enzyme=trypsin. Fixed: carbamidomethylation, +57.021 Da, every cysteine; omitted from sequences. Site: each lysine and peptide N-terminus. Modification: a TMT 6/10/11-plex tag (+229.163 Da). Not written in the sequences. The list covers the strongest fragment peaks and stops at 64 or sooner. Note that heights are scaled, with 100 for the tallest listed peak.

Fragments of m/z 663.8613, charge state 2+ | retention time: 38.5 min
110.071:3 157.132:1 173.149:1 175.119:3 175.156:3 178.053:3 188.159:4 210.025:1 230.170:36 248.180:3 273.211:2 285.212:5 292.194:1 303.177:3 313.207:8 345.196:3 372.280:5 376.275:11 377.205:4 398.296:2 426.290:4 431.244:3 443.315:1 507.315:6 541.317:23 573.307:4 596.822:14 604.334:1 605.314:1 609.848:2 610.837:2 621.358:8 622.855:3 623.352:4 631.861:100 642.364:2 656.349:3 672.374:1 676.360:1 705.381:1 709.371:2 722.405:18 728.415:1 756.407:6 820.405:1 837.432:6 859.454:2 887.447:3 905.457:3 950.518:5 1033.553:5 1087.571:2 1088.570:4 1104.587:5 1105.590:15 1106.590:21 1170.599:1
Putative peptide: M[Oxidation]LDTNMK [very high, 99%]
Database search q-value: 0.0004
Annotation:
110.071 3 ?
157.132 1 ?
173.149 1 ?
175.119 3 ?
175.156 3 ?
178.053 3 ?
188.159 4 ?
210.025 1 ?
230.170 36 whole tag
248.180 3 ?
273.211 2 ?
285.212 5 ?
292.194 1 ?
303.177 3 ?
313.207 8 ?
345.196 3 ?
372.280 5 ?
376.275 11 y1
377.205 4 b1
398.296 2 ?
426.290 4 b2-CH4SO
431.244 3 ?
443.315 1 ?
507.315 6 y2
541.317 23 b3-CH4SO
573.307 4 ?
596.822 14 ?
604.334 1 y3-NH3
605.314 1 b3
609.848 2 ?
610.837 2 ?
621.358 8 y3
622.855 3 ?
623.352 4 ?
631.861 100 precursor-CH4SO^2+
642.364 2 b4-CH4SO
656.349 3 ?
672.374 1 ?
676.360 1 ?
705.381 1 y4-NH3
709.371 2 ?
722.405 18 y4
728.415 1 ?
756.407 6 b5-CH4SO
820.405 1 b5
837.432 6 y5
859.454 2 ?
887.447 3 b6-CH4SO
905.457 3 ?
950.518 5 y6
1033.553 5 ?
1087.571 2 ?
1088.570 4 ?
1104.587 5 ?
1105.590 15 ?
1106.590 21 ?
1170.599 1 ?